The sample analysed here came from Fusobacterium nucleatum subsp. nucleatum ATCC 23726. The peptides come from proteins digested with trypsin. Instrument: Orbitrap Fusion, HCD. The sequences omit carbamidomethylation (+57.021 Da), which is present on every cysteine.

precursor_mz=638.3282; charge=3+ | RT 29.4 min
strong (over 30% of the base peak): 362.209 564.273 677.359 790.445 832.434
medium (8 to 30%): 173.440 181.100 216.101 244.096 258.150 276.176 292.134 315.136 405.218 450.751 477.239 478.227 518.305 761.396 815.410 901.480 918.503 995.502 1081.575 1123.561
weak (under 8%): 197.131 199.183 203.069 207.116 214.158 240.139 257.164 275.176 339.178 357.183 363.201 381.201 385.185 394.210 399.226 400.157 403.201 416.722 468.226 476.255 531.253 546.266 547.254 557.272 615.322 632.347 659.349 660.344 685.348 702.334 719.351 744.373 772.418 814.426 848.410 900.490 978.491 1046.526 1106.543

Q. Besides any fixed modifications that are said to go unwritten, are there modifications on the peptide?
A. The answer is no.

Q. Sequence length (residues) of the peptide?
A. A total of 16 residues.

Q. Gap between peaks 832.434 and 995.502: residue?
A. For a gap of 163.068, the match is tyrosine (Y), with residue mass 163.063.

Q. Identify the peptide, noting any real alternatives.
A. FKEINEAYQILSDSQK
Confidence in the match: almost certain

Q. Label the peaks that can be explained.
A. 203.07 is internal SD | 216.10 is internal SQ | 244.10 is internal NE | 257.16 is y2-H2O | 258.15 is y2-NH3 | 275.18 is y2 | 276.18 is b2 | 292.13 is internal YQ | 315.14 is internal NEA | 357.18 is internal EIN | 362.21 is y3 | 381.20 is b6(2+) | 405.22 is b3 | 416.72 is b7(2+) | 450.75 is y8-H2O(2+) | 476.26 is internal AYQI | 477.24 is y4 | 518.31 is b4 | 546.27 is y5-H2O | 564.27 is y5 | 615.32 is b5-NH3 | 632.35 is b5 | 659.35 is y6-H2O | 677.36 is y6 | 744.37 is b6-NH3 | 761.40 is b6 | 790.45 is y7 | 814.43 is b7-H2O | 815.41 is b7-NH3 | 832.43 is b7 | 900.49 is y8-H2O | 901.48 is y8-NH3 | 918.50 is y8 | 995.50 is b8 | 1081.58 is y9 | 1106.54 is b9-NH3 | 1123.56 is b9

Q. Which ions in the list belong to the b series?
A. b2, b3, b4, b5, b6, b7, b8 and b9.

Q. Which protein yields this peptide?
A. Chaperone protein DnaJ (dnaJ, Q8RH03), residues 52 to 67.

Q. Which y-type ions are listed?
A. y2, y3, y4, y5, y6, y7, y8 and y9.

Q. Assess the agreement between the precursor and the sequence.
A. Error +2.6 ppm vs. calculated m/z 638.3265.